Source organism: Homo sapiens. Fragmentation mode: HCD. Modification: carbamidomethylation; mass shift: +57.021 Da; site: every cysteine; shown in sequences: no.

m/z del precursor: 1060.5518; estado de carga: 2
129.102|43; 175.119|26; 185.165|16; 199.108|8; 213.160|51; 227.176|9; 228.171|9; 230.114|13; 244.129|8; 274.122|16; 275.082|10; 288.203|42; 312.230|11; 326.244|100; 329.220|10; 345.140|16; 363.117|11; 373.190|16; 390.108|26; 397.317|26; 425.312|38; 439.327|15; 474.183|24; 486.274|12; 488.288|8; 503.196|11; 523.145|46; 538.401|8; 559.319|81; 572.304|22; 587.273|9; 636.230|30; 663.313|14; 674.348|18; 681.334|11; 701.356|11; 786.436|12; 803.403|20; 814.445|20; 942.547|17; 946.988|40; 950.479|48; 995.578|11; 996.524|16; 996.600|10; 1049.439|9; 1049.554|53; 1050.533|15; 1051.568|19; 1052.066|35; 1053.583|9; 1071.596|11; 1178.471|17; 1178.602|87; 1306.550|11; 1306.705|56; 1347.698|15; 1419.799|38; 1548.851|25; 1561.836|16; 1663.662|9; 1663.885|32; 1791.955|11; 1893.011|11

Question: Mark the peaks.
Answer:
* 175.12 = y_1 +R
* 288.20 = y_2 +I
* 488.29 = y_4 +AE
* 559.32 = y_5 +A
* 674.35 = y_6 +D
* 228.17 = b_2 +KV
* 329.22 = b_3 +T
* 572.30 = b_5 +QD
* 701.36 = b_6 +E

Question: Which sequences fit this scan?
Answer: KVTQDELKEVFEDAAEIR
Posterior probability: 0.99